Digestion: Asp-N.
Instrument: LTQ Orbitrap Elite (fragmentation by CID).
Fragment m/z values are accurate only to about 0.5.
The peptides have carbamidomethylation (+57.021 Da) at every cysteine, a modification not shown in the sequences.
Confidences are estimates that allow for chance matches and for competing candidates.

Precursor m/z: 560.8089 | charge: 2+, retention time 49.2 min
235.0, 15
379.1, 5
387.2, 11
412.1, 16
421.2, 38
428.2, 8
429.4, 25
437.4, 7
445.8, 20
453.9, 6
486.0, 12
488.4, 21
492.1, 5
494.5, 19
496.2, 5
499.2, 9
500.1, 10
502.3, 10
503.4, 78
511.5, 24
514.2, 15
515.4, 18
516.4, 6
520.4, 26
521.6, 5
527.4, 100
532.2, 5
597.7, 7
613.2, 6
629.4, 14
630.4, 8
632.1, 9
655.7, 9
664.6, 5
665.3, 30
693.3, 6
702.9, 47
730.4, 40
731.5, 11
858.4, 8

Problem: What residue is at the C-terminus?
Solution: V = valine.

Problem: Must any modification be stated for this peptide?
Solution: Negative.

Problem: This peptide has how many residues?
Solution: It has 9 residues.

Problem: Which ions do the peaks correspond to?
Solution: 387.2 (y3 +RIV); 515.4 (y4 +K); 629.4 (y5 +N); 730.4 (y6 +T); 858.4 (y7 +Q); 503.4 (y8++ +F); 492.1 (b4); 445.8 (b7++ +NKR); 502.3 (b8++ +I); 235.0 (a2); 516.4 (y4 iso1); 731.5 (y6 iso1)

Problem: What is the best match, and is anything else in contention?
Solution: DFQTNKRIV
Certainty: 99%

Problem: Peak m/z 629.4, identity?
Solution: Ion: y5. m/z: 629.4. Corresponds to the last 5 residues (NKRIV), charge 1+.

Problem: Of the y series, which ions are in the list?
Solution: y3, y4, y5, y6, y7 and y8.